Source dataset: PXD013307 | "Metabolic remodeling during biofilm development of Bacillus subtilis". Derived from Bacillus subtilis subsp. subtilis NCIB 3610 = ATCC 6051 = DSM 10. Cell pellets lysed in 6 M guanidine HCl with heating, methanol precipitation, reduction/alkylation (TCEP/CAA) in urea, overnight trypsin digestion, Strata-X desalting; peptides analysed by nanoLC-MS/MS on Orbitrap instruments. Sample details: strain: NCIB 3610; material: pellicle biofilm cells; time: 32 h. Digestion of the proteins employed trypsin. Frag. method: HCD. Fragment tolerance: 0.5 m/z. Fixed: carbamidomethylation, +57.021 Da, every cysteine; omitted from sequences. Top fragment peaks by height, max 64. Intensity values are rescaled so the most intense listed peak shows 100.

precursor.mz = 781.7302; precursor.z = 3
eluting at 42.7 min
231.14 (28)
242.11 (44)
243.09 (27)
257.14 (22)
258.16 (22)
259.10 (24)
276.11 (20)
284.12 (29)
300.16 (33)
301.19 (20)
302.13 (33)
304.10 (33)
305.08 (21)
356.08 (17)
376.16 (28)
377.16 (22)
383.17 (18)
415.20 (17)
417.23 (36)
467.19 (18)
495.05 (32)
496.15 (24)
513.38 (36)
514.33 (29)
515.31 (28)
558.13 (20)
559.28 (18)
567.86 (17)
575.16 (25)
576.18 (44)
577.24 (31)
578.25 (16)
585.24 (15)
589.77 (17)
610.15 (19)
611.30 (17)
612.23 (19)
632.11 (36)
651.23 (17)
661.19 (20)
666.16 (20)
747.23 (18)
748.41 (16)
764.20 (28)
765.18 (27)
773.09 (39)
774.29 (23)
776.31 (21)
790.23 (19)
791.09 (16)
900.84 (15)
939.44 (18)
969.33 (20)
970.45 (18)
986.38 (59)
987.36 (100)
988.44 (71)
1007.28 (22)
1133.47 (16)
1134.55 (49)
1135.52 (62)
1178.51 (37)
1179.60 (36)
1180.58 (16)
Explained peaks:
304.10 → y2 +ER
417.23 → y3 +I
661.19 → y5 +ED
790.23 → y6 +E
1178.51 → y9 +PYK
589.77 → y9²⁺
900.84 → y15²⁺
632.11 → b12²⁺
242.11 → b2-H2O
Peptide call: KMGLLVMAYGTPYKEEDIER
Confidence: fairly confident
Formula: C104H167N25O32S2
Precursor error: +1.6 ppm
Share of listed intensity explained: 15%
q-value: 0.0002
Source protein: Coproporphyrin III ferrochelatase (cpfC, P32396)
Location: 5-24
Measured neutral mass: 2342.169 Da
Order not fixed by the main ion series: K1-L5, V6-T11, Y13-K14, E16-D17, E19-R20